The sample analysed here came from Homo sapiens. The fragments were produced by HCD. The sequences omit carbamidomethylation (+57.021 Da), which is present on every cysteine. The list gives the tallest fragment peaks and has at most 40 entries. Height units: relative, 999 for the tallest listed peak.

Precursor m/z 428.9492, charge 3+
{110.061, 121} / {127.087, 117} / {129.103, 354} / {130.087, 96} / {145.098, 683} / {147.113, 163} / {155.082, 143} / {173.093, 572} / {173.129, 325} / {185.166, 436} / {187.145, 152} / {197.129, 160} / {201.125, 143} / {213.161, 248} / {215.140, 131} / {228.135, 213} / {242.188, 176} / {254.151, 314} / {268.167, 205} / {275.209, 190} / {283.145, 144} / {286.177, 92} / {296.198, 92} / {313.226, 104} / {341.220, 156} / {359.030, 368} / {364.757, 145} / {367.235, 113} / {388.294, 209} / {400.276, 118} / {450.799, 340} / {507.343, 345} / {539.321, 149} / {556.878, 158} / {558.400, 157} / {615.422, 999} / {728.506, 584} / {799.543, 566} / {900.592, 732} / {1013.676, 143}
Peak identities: 147.113 [y1], 275.209 [y2], 388.294 [y3], 558.400 [y5], 615.422 [y6], 728.506 [y7], 364.757 [y7^2+], 799.543 [y8], 400.276 [y8^2+], 900.592 [y9], 450.799 [y9^2+], 1013.676 [y10], 507.343 [y10^2+], 556.878 [y11^2+], 173.093 [b2], 129.103 [y1-18], 130.087 [y1-17], 155.082 [b2-18], 254.151 [b3-18], 367.235 [b4-18], 539.321 [b6-18], 145.098 [a2], 173.129 [TV-28 internal], 185.166 [VL-28 internal], 187.145 [LT-28 internal], 197.129 [LT-18 internal], 201.125 [TV internal], 213.161 [VL internal], 215.140 [LT internal], 228.135 [LGG internal], 242.188 [LK internal], 268.167 [LTA-18 internal], 286.177 [LTA internal], 341.220 [LGGI internal]
What it could be:
  ATVLTALGGILKK | 0.99
Modified residues: none | Formula: C59H109N15O16 | Monoisotopic mass: 1283.8177 Da | Intensity explained: 91% | Bonds covered: 10 of 12 | Protein match: Myoglobin (MB, P02144) | Species: Homo sapiens | Precursor neutral mass: 1283.826 Da | Stretches of unproven order: A1-T2, G9-I10